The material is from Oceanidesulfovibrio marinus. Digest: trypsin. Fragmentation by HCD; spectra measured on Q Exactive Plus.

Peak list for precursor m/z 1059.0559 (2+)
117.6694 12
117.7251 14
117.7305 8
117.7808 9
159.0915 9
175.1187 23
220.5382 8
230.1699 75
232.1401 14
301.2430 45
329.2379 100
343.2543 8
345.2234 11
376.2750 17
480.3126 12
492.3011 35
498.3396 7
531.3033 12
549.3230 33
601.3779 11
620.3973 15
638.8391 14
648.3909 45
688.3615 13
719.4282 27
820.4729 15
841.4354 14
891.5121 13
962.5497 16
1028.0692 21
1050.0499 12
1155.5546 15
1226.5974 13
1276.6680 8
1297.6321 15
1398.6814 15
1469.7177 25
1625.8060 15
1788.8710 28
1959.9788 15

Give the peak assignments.
175.1187 -> y1 +R; 232.1401 -> y2 +G; 345.2234 -> y3 +L; 531.3033 -> y4 +W; 841.4354 -> y6 +FY; 1155.5546 -> y9 +GQE; 1226.5974 -> y10 +A; 1297.6321 -> y11 +A; 1398.6814 -> y12 +T; 1469.7177 -> y13 +A; 1625.8060 -> y15 +GV; 1788.8710 -> y16 +Y; 329.2379 -> b1 +(+229.16)-V; 492.3011 -> b2 +Y; 549.3230 -> b3 +G; 648.3909 -> b4 +V; 719.4282 -> b5 +A; 820.4729 -> b6 +T; 891.5121 -> b7 +A; 962.5497 -> b8 +A; 1276.6680 -> b11 +GQE; 301.2430 -> a1; 620.3973 -> a4; 1050.0499 -> p-H2O++; 159.0915 -> imm. W; 230.1699 -> whole tag

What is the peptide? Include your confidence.
- (+229.16)-VYGVATAAGQEFYWLGR, probability 0.99

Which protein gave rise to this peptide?
Uncharacterized protein (DQK91_06875, A0A6P1ZLS8), residues 282 to 298.

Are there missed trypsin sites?
None were missed.

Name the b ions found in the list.
b1, b2, b3, b4, b5, b6, b7, b8 and b11.

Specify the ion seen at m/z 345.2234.
The peak at m/z 345.2234 belongs to y3, i.e. the last 3 residues (LGR), charge 1+.